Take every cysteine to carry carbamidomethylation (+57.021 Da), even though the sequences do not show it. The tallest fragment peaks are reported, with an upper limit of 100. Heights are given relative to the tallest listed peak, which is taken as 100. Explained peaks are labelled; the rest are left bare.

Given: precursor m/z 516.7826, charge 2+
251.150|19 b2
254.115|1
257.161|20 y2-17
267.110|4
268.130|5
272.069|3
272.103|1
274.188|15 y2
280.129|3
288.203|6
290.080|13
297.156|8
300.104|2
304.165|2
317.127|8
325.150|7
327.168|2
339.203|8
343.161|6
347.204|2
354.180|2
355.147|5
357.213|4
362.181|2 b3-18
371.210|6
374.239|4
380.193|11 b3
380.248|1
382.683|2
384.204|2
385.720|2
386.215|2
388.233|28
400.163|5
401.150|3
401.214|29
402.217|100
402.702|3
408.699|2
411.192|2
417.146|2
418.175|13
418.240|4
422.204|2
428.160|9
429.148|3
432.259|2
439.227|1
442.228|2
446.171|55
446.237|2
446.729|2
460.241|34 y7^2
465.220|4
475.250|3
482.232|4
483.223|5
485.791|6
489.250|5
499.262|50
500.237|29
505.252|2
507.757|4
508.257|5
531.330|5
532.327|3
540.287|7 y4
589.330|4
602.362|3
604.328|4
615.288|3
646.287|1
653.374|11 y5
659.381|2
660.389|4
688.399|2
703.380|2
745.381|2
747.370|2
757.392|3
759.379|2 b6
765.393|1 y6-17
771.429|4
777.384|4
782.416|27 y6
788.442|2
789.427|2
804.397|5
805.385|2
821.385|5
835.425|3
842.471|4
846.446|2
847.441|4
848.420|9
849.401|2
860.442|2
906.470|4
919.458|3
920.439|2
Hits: {"IHEIHEVR": "99%"}
Formula: C45H73N15O13
Calculated mass: 1031.5512 Da
Mass error: -0.6 ppm
Matched intensity: 20%
Cleavages seen: 5 of 7
Measured neutral mass: 1031.551 Da

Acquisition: The analysed material came from Myxococcus xanthus. Digest: trypsin. Instrument = Orbitrap Exploris 480; fragmentation = HCD.